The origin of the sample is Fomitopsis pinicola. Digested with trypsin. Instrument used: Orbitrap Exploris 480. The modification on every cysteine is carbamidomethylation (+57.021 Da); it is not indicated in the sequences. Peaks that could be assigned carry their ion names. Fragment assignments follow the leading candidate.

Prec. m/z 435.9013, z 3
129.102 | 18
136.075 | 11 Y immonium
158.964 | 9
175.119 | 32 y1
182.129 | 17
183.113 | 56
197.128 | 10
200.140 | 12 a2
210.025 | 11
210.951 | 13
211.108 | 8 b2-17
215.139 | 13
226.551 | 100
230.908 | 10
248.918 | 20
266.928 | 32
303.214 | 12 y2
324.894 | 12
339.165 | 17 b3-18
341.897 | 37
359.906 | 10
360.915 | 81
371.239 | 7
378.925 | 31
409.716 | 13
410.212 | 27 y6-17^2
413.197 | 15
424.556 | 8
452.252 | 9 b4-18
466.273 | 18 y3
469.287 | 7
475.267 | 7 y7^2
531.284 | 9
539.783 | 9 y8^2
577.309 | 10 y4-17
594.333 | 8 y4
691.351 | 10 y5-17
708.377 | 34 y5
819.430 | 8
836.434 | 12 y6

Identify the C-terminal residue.
Arginine, written R.

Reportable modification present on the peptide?
Nope.

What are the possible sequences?
QVELQNQYKR
Confidence in the match: 99%

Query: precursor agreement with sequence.
m/z (calc) = 435.9018; error = -1.2 ppm.

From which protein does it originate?
NAP-domain-containing protein (DAEQUDRAFT_727873, A0A165PQJ7, Daedalea quercina), residues 97 to 106 (not unique: other genes encoding it, 1).

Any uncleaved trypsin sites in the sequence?
1, on the C-terminal side of K9.